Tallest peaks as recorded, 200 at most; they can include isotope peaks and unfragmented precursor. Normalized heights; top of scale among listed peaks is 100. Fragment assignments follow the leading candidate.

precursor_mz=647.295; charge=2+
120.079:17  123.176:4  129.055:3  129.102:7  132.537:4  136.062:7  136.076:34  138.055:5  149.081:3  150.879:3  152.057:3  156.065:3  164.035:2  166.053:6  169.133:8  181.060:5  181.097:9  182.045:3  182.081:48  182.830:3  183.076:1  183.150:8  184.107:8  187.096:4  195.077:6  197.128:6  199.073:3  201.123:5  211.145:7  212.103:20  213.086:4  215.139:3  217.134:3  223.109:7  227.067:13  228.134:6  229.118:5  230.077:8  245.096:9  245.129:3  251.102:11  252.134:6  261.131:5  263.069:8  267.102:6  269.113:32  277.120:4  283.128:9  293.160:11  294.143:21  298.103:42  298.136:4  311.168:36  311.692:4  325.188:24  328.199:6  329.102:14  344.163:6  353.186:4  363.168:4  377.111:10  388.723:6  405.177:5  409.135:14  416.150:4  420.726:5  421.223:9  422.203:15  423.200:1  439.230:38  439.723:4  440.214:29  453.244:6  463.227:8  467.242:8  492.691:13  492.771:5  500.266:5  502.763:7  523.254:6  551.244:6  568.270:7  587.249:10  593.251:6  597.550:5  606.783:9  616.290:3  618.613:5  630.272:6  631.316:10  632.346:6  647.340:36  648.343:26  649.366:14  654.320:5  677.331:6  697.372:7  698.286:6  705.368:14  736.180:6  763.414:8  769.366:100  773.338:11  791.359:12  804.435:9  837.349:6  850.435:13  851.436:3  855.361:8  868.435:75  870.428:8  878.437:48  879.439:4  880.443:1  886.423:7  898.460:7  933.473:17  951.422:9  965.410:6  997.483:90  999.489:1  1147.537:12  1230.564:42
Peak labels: y1 +Y at 182.08; y2 +S at 269.11; y3 +M[Oxidation] at 416.15; y7 at 855.36; b2 +NP at 212.10; b3 +V at 311.17; b4 +Q at 439.23; b6 +PI at 649.37; b7 +N at 763.41; b8 +D at 878.44; y2-18 at 251.10; y7-64 at 791.36; y7-18 at 837.35; y8-18 at 965.41; b2-17 at 195.08; b3-18 at 293.16; b3-17 at 294.14; b4-18 at 421.22; b4-17 at 422.20; b6-17 at 632.35; a2 at 184.11; int(PVQ) at 325.19; int(NDM[Oxidation]) at 377.11; int(PIND) at 440.21; int(QPIN) at 453.24; int(PINDM[Oxidation]) at 587.25; Imm-Y at 136.08; b8 M+1 at 879.44; b8 M+2 at 880.44
What it could be:
* NPVQPINDM[Oxidation]SY, probability 99%
Modified residues: oxidation on M9 | Elemental formula: C55H84N14O20S | Theoretical neutral mass: 1292.5707 Da | Bonds covered: 8 of 10 | Species: Homo sapiens | Neutral mass: 1292.575 Da

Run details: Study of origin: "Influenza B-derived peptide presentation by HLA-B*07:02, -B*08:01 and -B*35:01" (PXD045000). The specimen is from Homo sapiens. Sample details: strain: C1R.B*35:01; material: B-lymphoblastoid cells; genotype: transfected with HLA-B*35:01; treatment: uninfected; extract: HLA class I peptides immunopurified with W6/32 antibody; fraction: pool 5. Protease treatment was omitted before the peptides were measured. Spectra from Q Exactive.